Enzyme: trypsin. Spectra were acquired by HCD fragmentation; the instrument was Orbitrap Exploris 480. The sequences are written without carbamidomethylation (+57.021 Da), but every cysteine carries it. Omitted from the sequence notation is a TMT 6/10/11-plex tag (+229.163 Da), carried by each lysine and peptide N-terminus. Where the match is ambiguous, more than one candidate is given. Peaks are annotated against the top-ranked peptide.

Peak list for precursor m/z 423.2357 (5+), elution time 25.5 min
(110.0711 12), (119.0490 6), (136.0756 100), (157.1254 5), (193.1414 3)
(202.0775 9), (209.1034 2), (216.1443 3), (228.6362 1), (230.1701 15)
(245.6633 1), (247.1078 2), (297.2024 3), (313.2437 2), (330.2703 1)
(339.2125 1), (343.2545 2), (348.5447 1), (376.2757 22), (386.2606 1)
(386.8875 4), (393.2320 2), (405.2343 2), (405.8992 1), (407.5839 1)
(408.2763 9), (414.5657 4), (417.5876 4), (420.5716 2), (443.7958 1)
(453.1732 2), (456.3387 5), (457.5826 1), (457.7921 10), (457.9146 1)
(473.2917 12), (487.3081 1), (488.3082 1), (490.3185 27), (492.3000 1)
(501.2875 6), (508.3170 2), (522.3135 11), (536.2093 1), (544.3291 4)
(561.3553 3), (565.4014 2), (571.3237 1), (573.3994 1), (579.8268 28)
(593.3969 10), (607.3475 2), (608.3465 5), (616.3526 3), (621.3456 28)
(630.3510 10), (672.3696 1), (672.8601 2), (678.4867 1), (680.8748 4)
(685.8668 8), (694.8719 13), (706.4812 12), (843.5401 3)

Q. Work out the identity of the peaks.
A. 376.2757 (y1), 490.3185 (y2), 245.6633 (y2^2+), 561.3553 (y3), 343.2545 (b1), 456.3387 (b2), 593.3969 (b3), 297.2024 (b3^2+), 706.4812 (b4), 843.5401 (b5), 457.7921 (b6^2+), 522.3135 (b7^2+), 348.5447 (b7^3+), 579.8268 (b8^2+), 386.8875 (b8^3+), 630.3510 (b9^2+), 420.5716 (b9^3+), 694.8719 (b10^2+), 473.2917 (y2-NH3), 544.3291 (y3-NH3), 621.3456 (b9-H2O^2+), 685.8668 (b10-H2O^2+), 565.4014 (a3), 678.4867 (a4), 209.1034 (internal HA), 453.1732 (internal HAED), 110.0711 (imm(H)), 136.0756 (imm(Y)), 230.1701 (tag ion)

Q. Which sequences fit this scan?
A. ILHLHAEDTEYANK 0.99

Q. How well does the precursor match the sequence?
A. The mass error is +0.2 ppm, as the calculated m/z is 423.2356.

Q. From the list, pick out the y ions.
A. y1, y2 and y3.

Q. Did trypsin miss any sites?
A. It has none.

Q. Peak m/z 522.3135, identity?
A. m/z 522.3135: b7^2+, the first 7 residues (ILHLHAE), charge 2+.